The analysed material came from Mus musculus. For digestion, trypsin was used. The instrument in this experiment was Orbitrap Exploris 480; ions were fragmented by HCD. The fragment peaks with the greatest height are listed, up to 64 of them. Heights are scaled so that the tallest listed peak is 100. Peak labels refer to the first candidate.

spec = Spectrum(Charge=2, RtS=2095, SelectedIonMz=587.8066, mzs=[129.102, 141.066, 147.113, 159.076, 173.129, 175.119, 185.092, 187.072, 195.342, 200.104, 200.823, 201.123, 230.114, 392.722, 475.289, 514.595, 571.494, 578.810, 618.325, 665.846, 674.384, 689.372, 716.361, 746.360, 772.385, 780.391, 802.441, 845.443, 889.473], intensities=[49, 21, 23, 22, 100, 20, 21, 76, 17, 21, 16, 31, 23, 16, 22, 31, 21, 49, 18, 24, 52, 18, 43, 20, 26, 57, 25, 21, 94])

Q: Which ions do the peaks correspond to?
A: {"y1": 147.11, "y4": 475.29, "y6": 674.38, "y7": 802.44, "y8": 889.47, "b2": 187.07, "y1-H2O": 129.10, "y7-H2O^2+": 392.72, "a2": 159.08}

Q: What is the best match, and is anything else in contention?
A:
1. GEVSQAQNTLK | 99%